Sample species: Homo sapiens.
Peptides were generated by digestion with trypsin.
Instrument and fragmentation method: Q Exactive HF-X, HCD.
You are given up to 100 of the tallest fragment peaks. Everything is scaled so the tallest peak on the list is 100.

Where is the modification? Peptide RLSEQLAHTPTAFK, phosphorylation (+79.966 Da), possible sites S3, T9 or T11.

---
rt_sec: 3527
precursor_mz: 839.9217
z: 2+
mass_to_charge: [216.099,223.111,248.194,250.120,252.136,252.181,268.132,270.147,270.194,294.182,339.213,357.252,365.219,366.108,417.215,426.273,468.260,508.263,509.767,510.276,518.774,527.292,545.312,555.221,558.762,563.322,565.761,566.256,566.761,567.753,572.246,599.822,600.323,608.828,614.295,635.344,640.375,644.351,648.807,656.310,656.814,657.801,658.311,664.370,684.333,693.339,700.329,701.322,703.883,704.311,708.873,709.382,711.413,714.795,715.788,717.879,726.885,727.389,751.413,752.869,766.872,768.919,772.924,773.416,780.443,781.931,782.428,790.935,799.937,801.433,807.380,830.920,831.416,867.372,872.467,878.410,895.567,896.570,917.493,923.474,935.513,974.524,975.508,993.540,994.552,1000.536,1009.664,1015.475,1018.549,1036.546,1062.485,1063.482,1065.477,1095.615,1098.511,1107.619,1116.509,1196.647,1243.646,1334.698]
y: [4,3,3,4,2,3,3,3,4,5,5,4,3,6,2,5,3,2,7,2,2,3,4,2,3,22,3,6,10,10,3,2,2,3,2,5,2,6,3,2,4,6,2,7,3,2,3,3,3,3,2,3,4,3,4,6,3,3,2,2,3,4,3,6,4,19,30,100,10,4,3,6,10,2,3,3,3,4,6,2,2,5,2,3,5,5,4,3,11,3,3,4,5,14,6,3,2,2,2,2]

For y6 at 664.370, y7 at 801.433 and b7 at 878.410, S3 gives a match and placement on T9 gives none. Modification at S3 explains y5 at 563.322, y6 at 664.370 and y7 at 801.433; modification at T11 does not. S3 is the modified position, so the peptide reads RLS[Phospho]EQLAHTPTAFK.

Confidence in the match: very strong, 99%
Fragment annotation: 294.182 y2; 365.219 y3; 563.322 y5; 664.370 y6; 801.433 y7; 872.467 y8; 270.194 b2; 807.380 b6; 878.410 b7; 1015.475 b8; 558.762 b9++; 693.339 b12++; 766.872 b13++; 545.312 y5-H2O; 752.869 y13-H2O++; 252.181 b2-H2O; 339.213 b3-H3PO4; 468.260 b4-H3PO4; 780.443 b7-H3PO4; 917.493 b8-H3PO4; 1018.549 b9-H3PO4; 1098.511 b9-H2O; 608.828 b11-H3PO4++; 648.807 b11-H2O++; 644.351 b12-H3PO4++; 684.333 b12-H2O++; 717.879 b13-H3PO4++; 790.935 precursor-H3PO4++; 830.920 precursor-H2O++; 831.416 precursor-NH3++; 252.136 PTA-H2O internal; 270.147 PTA internal; 417.215 PTAF internal